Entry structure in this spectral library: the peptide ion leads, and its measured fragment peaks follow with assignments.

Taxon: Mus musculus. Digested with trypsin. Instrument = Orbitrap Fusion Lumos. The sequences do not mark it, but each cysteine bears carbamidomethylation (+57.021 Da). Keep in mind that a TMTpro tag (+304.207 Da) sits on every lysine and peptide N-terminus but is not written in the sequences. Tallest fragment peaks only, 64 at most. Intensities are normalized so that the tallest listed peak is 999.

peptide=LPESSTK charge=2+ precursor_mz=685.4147
102.055,"59" immonium E
110.072,"42"
136.076,"697"
157.134,"52"
173.093,"93"
173.150,"82"
183.113,"43"
185.129,"108"
201.088,"424"
201.125,"46"
227.104,"77"
229.120,"53"
230.171,"485"
248.195,"94"
249.161,"744"
263.140,"40"
277.156,"609"
282.146,"49"
300.156,"218"
303.210,"44"
304.227,"62"
305.216,"615" cleaved tag
314.172,"132"
348.195,"304"
388.290,"87"
390.305,"670" a1
418.300,"999" b1
419.231,"39" y5-18^2+
449.239,"93"
450.319,"65"
451.322,"487" y1
477.233,"107"
531.285,"43"
552.372,"150" y2
580.363,"118"
636.385,"63"
637.387,"385"
639.405,"152" y3
644.399,"98" b3
648.322,"72"
723.395,"131"
724.418,"542"
726.433,"269" y4
731.428,"56" b4
777.447,"57"
780.400,"41"
791.396,"55"
794.458,"85"
795.456,"560"
796.412,"108"
797.414,"159"
855.482,"68" y5
894.522,"116"
916.509,"43"
934.529,"83" y6-18
952.530,"960" y6
1023.577,"52"
1065.623,"61"
1094.598,"59"
1140.662,"58"
1197.687,"47"
1208.701,"87"
1213.704,"210"
1214.704,"355"
Estimated confidence: firm